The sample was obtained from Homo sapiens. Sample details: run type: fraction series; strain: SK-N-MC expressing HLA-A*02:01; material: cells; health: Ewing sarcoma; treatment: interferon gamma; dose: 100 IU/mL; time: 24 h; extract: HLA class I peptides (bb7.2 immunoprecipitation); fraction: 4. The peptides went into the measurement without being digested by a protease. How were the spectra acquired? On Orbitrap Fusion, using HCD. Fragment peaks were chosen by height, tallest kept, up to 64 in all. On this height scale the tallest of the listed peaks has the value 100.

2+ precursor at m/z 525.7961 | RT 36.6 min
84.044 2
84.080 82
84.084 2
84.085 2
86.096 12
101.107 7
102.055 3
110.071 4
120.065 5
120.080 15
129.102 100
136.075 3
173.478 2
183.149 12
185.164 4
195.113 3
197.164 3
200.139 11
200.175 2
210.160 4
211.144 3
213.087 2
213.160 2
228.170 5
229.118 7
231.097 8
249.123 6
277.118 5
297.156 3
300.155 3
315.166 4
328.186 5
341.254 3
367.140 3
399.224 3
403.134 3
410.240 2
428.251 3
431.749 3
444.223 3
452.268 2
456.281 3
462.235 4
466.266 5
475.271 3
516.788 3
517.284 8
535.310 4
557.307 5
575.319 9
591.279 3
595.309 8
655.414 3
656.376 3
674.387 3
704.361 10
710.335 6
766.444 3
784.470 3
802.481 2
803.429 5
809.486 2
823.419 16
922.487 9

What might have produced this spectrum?
KVIDAKFET (0.99)

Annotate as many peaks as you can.
mz,ion
120.07,y1
595.31,y5
710.34,y6
823.42,y7
922.49,y8
228.17,b2
341.25,b3
456.28,b4
655.41,b6
802.48,b7
466.27,b8(2+)
102.06,y1-H2O
231.10,y2-H2O
210.16,b2-H2O
211.14,b2-NH3
784.47,b7-H2O
101.11,a1
200.18,a2
516.79,precursor-H2O(2+)
517.28,precursor-NH3(2+)
300.16,internal IDA
315.17,internal DAK
328.19,internal VID
399.22,internal VIDA
428.25,internal IDAK
462.24,internal DAKF
84.04,immonium E-H2O
84.08,immonium K-NH3
86.10,immonium L/I
120.08,immonium F

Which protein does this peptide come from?
Transcriptional regulator ATRX (ATRX, P46100), residues 433 to 441.

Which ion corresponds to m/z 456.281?
Identity of m/z 456.281: b4 - the first 4 residues (KVID), charge 1+.

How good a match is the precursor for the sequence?
The theoretical value, m/z 525.7951, yields a relative error of +1.8 ppm.